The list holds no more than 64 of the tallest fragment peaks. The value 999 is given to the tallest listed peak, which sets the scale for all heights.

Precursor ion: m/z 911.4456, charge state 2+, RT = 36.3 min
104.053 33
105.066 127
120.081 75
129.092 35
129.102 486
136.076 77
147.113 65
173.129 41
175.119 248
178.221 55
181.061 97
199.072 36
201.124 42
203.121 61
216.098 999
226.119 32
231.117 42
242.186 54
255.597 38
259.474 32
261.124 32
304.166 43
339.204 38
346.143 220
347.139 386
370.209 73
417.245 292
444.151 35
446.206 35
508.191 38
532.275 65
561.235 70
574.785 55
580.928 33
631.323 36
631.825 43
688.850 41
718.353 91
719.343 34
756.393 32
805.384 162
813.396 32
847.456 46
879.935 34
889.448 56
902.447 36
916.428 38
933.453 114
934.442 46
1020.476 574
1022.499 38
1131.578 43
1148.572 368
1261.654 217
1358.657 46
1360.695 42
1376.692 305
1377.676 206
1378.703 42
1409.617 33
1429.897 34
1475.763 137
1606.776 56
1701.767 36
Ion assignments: 175.119 = y1; 304.166 = y2; 417.245 = y3; 532.275 = y4; 718.353 = y5; 805.384 = y6; 933.453 = y7; 1020.476 = y8; 1148.572 = y9; 574.785 = y9++; 1261.654 = y10; 631.323 = y10++; 1376.692 = y11; 688.850 = y11++; 1475.763 = y12; 1606.776 = y13; 216.098 = b2; 347.139 = b3; 446.206 = b4; 561.235 = b5; 889.448 = b8; 916.428 = y7-NH3; 1358.657 = y11-H2O; 199.072 = b2-NH3; 902.447 = precursor-H2O++; 203.121 = internal MV-CO; 231.117 = internal MV; 242.186 = internal LK; 346.143 = internal MVD; 104.053 = immonium M; 631.825 = y10++ 13C
Proposed peptide: SQMVDLKSQSWDLER, 99%
PTMs: none | Elemental formula: C77H124N22O27S | Monoisotopic mass: 1820.8727 Da | Mass error: +2.2 ppm | Explained intensity: 70% | Cleavages seen: 13 of 14 | Measured neutral mass: 1820.877 Da | Order not shown by the fragments: S1-Q2

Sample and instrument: Conditions of this sample: run type: standard. Fragmentation method: HCD. Material: synthetic peptides.